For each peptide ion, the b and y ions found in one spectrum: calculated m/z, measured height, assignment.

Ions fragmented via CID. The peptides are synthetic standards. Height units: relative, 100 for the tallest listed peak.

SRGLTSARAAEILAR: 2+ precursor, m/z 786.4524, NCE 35
244.140	6 [b2]
246.156	2 [y2]
301.162	1 [b3]
337.185	1 [b7(2+)]
359.240	5 [y3]
372.224	1 [y7(2+)]
414.246	5 [b4]
415.236	4 [b8(2+)]
450.754	2 [b9(2+)]
472.324	63 [y4]
485.793	2 [y9(2+)]
486.273	3 [b10(2+)]
515.294	5 [b5]
529.309	3 [y10(2+)]
550.794	24 [b11(2+)]
579.833	1 [y11(2+)]
601.367	5 [y5]
602.326	5 [b6]
607.336	7 [b12(2+)]
636.375	5 [y12(2+)]
663.878	22 [b13(2+)]
664.886	35 [y13(2+)]
672.404	19 [y6]
673.363	14 [b7]
699.397	100 [b14(2+)]
742.936	5 [y14(2+)]
743.441	61 [y7]
829.464	9 [b8]
899.542	5 [y8]
900.501	2 [b9]
970.579	7 [y9]
971.538	14 [b10]
1057.611	6 [y10]
1100.581	37 [b11]
1158.659	2 [y11]
1213.665	2 [b12]
1271.743	2 [y12]
1326.749	3 [b13]
1328.765	10 [y13]
1397.786	25 [b14]

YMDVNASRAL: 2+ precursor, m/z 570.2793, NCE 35
203.139	12 [y2]
295.111	23 [b2]
316.180	7 [y6(2+)]
359.240	13 [y3]
410.138	39 [b3]
423.227	3 [y8(2+)]
446.272	47 [y4]
469.213	28 [b8(2+)]
488.748	3 [y9(2+)]
504.732	91 [b9(2+)]
509.206	33 [b4]
517.309	37 [y5]
623.249	10 [b5]
631.352	71 [y6]
694.286	14 [b6]
730.421	21 [y7]
781.319	9 [b7]
845.448	100 [y8]
937.420	25 [b8]
976.488	2 [y9]
1008.457	8 [b9]

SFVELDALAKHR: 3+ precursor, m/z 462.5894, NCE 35
156.593	1 [y2(2+)]
175.119	1 [y1]
220.640	1 [y3(2+)]
235.108	11 [b2]
256.159	1 [y4(2+)]
312.178	1 [y2]
334.176	3 [b3]
348.219	2 [y6(2+)]
405.733	2 [y7(2+)]
440.273	1 [y3]
462.275	1 [y8(2+)]
463.219	1 [b4]
511.310	1 [y4]
537.795	1 [b10(2+)]
576.303	2 [b5]
576.330	100 [y10(2+)]
606.325	1 [b11(2+)]
624.394	1 [y5]
649.864	1 [y11(2+)]
691.330	1 [b6]
695.431	1 [y6]
762.367	1 [b7]
810.458	1 [y7]
875.451	1 [b8]
923.542	1 [y8]
946.488	1 [b9]
1074.583	1 [b10]

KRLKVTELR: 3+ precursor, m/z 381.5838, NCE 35
143.105	3 [b2(2+)]
175.119	22 [y1]
199.647	2 [b3(2+)]
209.126	2 [y3(2+)]
259.650	14 [y4(2+)]
263.695	20 [b4(2+)]
285.203	6 [b2]
288.203	83 [y2]
309.184	22 [y5(2+)]
313.229	55 [b5(2+)]
373.232	61 [y6(2+)]
398.287	13 [b3]
417.246	48 [y3]
428.274	73 [b7(2+)]
429.774	18 [y7(2+)]
507.825	21 [y8(2+)]
518.293	100 [y4]
526.382	31 [b4]
617.362	21 [y5]
625.451	6 [b5]
726.498	1 [b6]
858.541	1 [y7]

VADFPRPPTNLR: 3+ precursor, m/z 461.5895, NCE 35
171.113	7 [b2]
175.119	1 [y1]
252.150	1 [y4(2+)]
286.140	4 [b3]
288.203	1 [y2]
300.677	1 [y5(2+)]
343.685	1 [b6(2+)]
349.203	1 [y6(2+)]
392.211	1 [b7(2+)]
402.246	1 [y3]
427.254	1 [y7(2+)]
433.208	5 [b4]
440.737	1 [b8(2+)]
475.780	29 [y8(2+)]
491.261	1 [b9(2+)]
503.294	1 [y4]
530.261	1 [b5]
548.283	1 [b10(2+)]
549.314	15 [y9(2+)]
600.346	1 [y5]
604.825	1 [b11(2+)]
606.828	100 [y10(2+)]
642.346	23 [y11(2+)]
686.362	1 [b6]
697.399	1 [y6]
783.415	1 [b7]
853.500	1 [y7]
880.468	1 [b8]